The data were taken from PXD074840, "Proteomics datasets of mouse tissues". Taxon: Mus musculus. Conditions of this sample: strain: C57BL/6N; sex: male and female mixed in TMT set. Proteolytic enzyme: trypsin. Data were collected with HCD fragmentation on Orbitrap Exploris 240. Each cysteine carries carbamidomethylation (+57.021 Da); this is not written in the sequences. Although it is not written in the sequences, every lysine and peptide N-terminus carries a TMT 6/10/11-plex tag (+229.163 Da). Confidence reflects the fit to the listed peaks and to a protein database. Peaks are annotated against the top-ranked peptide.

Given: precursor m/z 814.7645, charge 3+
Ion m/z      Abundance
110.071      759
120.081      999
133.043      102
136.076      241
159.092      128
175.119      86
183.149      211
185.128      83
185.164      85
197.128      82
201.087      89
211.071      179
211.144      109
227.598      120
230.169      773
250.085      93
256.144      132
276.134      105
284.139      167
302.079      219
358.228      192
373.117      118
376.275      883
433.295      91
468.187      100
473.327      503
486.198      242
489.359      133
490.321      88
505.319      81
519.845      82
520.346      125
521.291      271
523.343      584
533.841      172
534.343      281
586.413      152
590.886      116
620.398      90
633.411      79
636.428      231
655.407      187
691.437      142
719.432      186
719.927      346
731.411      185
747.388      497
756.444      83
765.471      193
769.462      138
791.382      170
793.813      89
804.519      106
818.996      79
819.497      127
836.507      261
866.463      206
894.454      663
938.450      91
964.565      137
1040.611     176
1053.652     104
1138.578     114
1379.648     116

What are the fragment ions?
| m/z | ion |
|---|---|
| 376.275 | y1 +K |
| 523.343 | y2 +F |
| 636.428 | y3 +I |
| 765.471 | y4 +E |
| 836.507 | y5 +A |
| 964.565 | y6 +Q |
| 358.228 | b1 +Q |
| 521.291 | b2 +Y |
| 747.388 | b4 +PE |
| 894.454 | b5 +F |
| 1379.648 | b9 |
| 866.463 | a5 |
| 201.087 | internal-AE |
| 256.144 | internal-PW-CO |
| 284.139 | internal-PW |
| 486.198 | internal-PWSD |
| 120.081 | immonium F |
| 136.076 | immonium Y |
| 159.092 | immonium W |
| 230.169 | tag ion |

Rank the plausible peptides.
QYPEFPWSDVQAEIFK (prob. 0.99)

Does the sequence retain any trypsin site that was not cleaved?
None were missed.

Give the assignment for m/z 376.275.
The peak at m/z 376.275 comes from y1, that is, the last residue (K), charge 1+.